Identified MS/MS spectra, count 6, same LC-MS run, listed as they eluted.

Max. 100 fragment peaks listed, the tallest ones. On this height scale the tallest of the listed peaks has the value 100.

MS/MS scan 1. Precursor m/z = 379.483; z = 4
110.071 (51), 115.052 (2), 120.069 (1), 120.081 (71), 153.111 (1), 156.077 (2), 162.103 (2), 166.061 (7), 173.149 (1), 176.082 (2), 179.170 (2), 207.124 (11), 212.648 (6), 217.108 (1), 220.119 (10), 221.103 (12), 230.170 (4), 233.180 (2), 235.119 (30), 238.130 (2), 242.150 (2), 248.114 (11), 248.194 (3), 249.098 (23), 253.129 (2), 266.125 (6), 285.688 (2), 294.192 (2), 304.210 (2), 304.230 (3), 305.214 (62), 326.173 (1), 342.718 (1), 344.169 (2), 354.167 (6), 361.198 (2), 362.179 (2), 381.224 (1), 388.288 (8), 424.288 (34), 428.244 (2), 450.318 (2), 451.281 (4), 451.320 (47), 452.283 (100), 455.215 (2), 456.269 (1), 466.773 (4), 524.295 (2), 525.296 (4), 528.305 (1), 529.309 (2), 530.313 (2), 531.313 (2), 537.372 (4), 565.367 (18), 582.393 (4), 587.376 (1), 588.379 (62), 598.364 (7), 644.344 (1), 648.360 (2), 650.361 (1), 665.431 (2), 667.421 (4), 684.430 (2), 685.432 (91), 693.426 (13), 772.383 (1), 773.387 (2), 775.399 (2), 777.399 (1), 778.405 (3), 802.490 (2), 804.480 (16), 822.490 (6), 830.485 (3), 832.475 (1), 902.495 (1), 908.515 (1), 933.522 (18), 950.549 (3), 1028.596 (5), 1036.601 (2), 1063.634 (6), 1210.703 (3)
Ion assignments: y1 +K(+304.21) at 451.320 | y2 +H at 588.379 | y3 +P at 685.432 | y4 +H at 822.490 | y5 +Q at 950.549 | y6 +L at 1063.634 | b1 +(+304.21)-F at 452.283 | b2 +L at 565.367 | b3 +Q at 693.426 | b4 +H at 830.485 | y3-H2O at 667.421 | y4-H2O at 804.480 | y5-NH3 at 933.522 | a1 at 424.288 | a2 at 537.372 | a3 at 665.431 | a4 at 802.490 | int. HP-CO at 207.124 | int. HP at 235.119 | int. QH-CO at 238.130 | int. LQ at 242.150 | int. QH at 266.125 | imm(H) at 110.071 | imm(F) at 120.081 | intact tag at 305.214
Proposed peptides:
#1 (+304.21)-FLQHPHK(+304.21): 99%

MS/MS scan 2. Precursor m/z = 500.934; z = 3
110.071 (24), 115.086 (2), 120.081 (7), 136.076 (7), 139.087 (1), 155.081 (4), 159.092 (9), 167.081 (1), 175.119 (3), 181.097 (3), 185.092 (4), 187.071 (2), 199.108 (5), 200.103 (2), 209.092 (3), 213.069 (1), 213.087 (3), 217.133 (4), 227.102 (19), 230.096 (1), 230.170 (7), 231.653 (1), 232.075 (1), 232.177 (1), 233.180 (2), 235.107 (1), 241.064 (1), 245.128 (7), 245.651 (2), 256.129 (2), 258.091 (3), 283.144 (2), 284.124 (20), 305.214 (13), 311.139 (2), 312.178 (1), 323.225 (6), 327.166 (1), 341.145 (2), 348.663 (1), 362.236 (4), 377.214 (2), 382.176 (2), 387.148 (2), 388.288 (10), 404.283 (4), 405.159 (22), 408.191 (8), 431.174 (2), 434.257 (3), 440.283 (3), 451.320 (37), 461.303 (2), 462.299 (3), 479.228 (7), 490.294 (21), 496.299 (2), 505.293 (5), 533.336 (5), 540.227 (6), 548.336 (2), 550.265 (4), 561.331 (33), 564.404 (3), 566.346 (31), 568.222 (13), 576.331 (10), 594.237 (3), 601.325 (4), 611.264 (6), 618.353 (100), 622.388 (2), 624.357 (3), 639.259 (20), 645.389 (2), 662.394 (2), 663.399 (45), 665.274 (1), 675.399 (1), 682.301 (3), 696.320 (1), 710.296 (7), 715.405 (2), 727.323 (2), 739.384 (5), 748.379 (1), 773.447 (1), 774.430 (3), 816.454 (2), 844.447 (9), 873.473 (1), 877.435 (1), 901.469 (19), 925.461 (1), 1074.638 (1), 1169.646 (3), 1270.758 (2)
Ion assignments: y1 +R at 175.119 | y2 +H at 312.178 | y4 +AL at 496.299 | y5 +Q at 624.357 | y6 +D at 739.384 | y7 +W at 925.461 | b1 +(+304.21)-E at 434.257 | b2 +A at 505.293 | b3 +A at 576.331 | b5 +WD at 877.435 | a3 at 548.336 | imm(H) at 110.071 | imm(W) at 159.092 | intact tag at 305.214
Proposed peptides:
#1 (+304.21)-EAAWDQALHR: 90%

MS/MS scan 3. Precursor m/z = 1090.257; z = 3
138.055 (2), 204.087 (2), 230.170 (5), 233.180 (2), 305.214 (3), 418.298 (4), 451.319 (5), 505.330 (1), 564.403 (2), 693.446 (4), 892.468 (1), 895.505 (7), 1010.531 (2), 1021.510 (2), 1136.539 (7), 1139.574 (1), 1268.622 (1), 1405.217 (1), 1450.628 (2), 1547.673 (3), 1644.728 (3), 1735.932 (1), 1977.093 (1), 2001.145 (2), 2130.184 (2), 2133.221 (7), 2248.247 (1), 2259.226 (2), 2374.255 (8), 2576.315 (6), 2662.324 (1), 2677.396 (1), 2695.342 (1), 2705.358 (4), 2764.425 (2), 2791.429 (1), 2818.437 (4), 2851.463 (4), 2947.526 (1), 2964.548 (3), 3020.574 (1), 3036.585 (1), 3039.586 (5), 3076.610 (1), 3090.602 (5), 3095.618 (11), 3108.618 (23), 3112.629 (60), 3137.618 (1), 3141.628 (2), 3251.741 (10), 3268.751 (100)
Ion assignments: y1 +K(+304.21) at 451.319 | y2 +I at 564.403 | y3 +E at 693.446 | y5 +SD at 895.505 | y6 +D at 1010.531 | y7 +E at 1139.574 | y8 +E at 1268.622 | y10 +K(+304.21)K(+304.21) at 2133.221 | y11 +D at 2248.247 | y15 at 2677.396 | y16 +S at 2764.425 | y17 +S at 2851.463 | b1 +(+304.21)-L at 418.298 | b2 +S at 505.330 | b6 at 892.468 | b7 +E at 1021.510 | b8 +D at 1136.539 | b10 +K(+304.21)K(+304.21) at 2001.145 | b11 +E at 2130.184 | b12 +E at 2259.226 | b13 +D at 2374.255 | b15 +SD at 2576.315 | b16 +E at 2705.358 | b17 +I at 2818.437 | prec at 3268.751 | intact tag at 305.214
Proposed peptides:
#1 (+304.21)-LSSGNEEDK(+304.21)K(+304.21)EEDSDEIK(+304.21): 99%

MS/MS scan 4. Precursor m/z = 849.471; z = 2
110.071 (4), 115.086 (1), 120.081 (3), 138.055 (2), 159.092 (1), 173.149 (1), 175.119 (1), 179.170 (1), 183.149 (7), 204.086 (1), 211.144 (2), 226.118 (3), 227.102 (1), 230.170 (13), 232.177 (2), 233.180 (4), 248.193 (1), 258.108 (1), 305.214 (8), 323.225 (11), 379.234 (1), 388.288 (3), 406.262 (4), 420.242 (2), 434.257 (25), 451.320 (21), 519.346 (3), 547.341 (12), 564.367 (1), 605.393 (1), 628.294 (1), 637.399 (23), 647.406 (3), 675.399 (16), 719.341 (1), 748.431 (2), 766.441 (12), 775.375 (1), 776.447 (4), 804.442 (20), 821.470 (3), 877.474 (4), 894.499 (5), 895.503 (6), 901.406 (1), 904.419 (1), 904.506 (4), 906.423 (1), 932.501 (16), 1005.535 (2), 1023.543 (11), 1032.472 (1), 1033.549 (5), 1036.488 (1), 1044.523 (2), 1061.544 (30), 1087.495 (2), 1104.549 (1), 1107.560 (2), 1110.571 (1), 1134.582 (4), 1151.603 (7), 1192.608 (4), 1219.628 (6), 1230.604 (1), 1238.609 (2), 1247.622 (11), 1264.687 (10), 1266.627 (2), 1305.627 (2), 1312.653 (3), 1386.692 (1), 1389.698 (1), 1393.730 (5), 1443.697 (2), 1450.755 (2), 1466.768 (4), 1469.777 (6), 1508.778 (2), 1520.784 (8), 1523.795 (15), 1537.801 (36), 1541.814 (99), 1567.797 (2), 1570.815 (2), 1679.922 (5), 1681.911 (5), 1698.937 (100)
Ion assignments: y1 +K(+304.21) at 451.320 | y2 +W at 637.399 | y3 +E at 766.441 | y4 +Q at 894.499 | y5 +E at 1023.543 | y6 +Q at 1151.603 | y7 +L at 1264.687 | b1 +(+304.21)-E at 434.257 | b2 +L at 547.341 | b3 +Q at 675.399 | b4 +E at 804.442 | b5 +Q at 932.501 | b6 +E at 1061.544 | b7 +W at 1247.622 | y3-H2O at 748.431 | y4-NH3 at 877.474 | y5-H2O at 1005.535 | y6-NH3 at 1134.582 | b6-NH3 at 1044.523 | b7-NH3 at 1230.604 | a1 at 406.262 | a2 at 519.346 | a3 at 647.406 | a4 at 776.447 | a5 at 904.506 | a6 at 1033.549 | a7 at 1219.628 | imm(W) at 159.092 | intact tag at 305.214
Proposed peptides:
#1 (+304.21)-ELQEQEWK(+304.21): 99%

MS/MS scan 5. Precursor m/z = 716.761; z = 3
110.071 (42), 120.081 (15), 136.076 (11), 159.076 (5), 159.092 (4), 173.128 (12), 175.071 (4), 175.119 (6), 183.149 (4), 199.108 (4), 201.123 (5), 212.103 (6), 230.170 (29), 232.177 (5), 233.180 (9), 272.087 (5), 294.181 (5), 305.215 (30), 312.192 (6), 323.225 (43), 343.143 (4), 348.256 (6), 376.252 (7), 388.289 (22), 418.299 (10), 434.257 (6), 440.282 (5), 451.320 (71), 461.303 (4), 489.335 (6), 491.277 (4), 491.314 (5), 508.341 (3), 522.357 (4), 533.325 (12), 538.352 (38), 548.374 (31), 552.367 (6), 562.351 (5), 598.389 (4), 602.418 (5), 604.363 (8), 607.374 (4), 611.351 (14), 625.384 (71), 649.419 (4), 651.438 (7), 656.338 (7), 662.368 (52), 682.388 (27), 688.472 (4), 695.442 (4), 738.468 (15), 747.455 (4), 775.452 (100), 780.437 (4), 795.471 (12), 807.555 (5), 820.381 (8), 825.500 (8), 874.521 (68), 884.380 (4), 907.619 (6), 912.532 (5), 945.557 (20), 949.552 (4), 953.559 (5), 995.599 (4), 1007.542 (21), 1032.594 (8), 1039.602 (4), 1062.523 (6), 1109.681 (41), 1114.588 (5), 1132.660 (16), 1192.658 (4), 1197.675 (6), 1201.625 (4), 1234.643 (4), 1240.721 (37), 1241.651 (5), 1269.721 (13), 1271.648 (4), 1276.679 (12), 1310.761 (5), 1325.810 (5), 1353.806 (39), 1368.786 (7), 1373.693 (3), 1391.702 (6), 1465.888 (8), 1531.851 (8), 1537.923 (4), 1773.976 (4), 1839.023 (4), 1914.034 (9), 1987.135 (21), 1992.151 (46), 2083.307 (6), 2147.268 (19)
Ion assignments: y1 +K(+304.21) at 451.320 | y2 +C(+57.02) at 611.351 | y3 +A at 682.388 | y4 +I at 795.471 | y6 +ML at 1039.602 | y8 +SD at 1241.651 | b3 +(+304.21)-K(+304.21)AV at 907.619 | b5 +SD at 1109.681 | b6 +M at 1240.721 | b7 +L at 1353.806 | b9 +IA at 1537.923 | a7 at 1325.810 | intact tag at 305.215
Proposed peptides:
#1 (+304.21)-K(+304.21)AVSDMLIAC(+57.02)K(+304.21): 98%

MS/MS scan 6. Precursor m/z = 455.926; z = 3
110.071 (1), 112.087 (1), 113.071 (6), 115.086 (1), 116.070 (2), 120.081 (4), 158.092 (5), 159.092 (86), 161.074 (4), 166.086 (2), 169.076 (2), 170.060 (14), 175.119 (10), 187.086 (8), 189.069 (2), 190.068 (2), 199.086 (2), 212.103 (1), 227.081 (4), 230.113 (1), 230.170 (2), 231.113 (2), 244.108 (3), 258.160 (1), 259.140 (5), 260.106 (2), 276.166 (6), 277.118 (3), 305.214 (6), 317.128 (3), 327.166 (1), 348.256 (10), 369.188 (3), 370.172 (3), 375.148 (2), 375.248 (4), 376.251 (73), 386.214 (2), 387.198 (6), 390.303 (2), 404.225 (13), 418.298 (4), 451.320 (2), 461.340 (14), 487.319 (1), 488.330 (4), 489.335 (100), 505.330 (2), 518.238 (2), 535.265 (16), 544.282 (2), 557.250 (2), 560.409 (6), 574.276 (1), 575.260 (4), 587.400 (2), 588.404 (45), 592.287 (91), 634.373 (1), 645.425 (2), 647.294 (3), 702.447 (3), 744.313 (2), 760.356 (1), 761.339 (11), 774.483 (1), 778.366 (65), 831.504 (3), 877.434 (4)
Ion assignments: y1 +R at 175.119 | y2 +T at 276.166 | y3 +Q at 404.225 | y4 +M at 535.265 | y5 +G at 592.287 | y6 +W at 778.366 | y7 +V at 877.434 | b1 +(+304.21)-A at 376.251 | b2 +I at 489.335 | b3 +V at 588.404 | b4 +W at 774.483 | b5 +G at 831.504 | y1-NH3 at 158.092 | y2-NH3 at 259.140 | y3-H2O at 386.214 | y3-NH3 at 387.198 | y4-NH3 at 518.238 | y5-H2O at 574.276 | y5-NH3 at 575.260 | y6-H2O at 760.356 | y6-NH3 at 761.339 | a1 at 348.256 | a2 at 461.340 | a3 at 560.409 | int. GM-CO at 161.074 | int. GM at 189.069 | int. QT-H2O at 212.103 | int. QT at 230.113 | int. WG at 244.108 | int. MQ at 260.106 | int. GMQ at 317.128 | int. WGM at 375.148 | imm(R-NH3) at 112.087 | imm(W) at 159.092 | intact tag at 305.214
Proposed peptides:
#1 (+304.21)-AIVWGMQTR: 99%

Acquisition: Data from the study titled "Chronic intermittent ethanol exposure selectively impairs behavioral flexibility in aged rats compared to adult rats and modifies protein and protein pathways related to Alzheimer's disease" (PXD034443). Source organism: Rattus norvegicus. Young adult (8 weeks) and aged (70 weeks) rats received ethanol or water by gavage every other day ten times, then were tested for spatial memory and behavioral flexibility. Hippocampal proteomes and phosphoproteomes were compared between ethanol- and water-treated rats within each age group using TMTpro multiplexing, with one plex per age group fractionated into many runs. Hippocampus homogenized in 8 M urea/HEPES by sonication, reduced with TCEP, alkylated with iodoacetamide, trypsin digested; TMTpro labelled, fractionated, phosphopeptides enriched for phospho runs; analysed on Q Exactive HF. Sample conditions: material: hippocampus; time: young adult (8 weeks old at start); tmt mix: ethanol gavage and water gavage rats; fraction: 18. Digestion enzyme: trypsin. Instrument | Q Exactive HF.